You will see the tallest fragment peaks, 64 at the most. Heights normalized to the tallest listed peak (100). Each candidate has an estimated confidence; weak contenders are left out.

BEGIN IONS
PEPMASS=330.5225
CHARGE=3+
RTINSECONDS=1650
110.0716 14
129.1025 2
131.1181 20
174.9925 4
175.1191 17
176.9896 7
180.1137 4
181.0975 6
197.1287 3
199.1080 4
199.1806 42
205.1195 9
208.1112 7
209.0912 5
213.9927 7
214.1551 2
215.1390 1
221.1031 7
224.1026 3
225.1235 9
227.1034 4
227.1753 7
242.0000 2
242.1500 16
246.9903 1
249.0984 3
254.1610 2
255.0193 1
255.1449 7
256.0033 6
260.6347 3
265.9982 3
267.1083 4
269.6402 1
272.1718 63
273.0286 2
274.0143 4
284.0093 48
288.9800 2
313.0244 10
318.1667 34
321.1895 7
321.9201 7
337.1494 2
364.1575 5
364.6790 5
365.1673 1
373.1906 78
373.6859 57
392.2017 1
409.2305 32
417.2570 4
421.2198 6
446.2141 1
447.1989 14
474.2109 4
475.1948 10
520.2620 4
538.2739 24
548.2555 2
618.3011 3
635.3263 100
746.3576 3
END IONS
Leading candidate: LLQPEHPR
Posterior probability: 99%
Calculated monoisotopic mass: 988.5454 Da; Precursor error: +0.3 ppm; From protein: PR domain zinc finger protein 1 (PRDM1, O75626); Protein positions: 478-485; Species: Homo sapiens
Explained peaks: 110.0716 is imm. H, 175.1191 is y1+, 199.1080 is int PE-CO, 199.1806 is a2+, 205.1195 is y3++, 209.0912 is int PE-H2O, 214.1551 is int LQ-CO, 227.1034 is int PE, 227.1753 is b2+, 242.1500 is int LQ, 249.0984 is int EH-H2O, 254.1610 is y2-H2O+, 255.1449 is y2-NH3+, 260.6347 is y4-H2O++, 267.1083 is int EH, 269.6402 is y4++, 272.1718 is y2+, 318.1667 is y5++, 373.1906 is y6-H2O++, 373.6859 is y6-NH3++, 392.2017 is y3-NH3+, 409.2305 is y3+, 520.2620 is y4-H2O+, 538.2739 is y4+, 618.3011 is y5-NH3+, 635.3263 is y5+, 746.3576 is y6-NH3+

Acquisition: Sample origin: Homo sapiens. Protease for the digest: trypsin. Peptides were fragmented with HCD.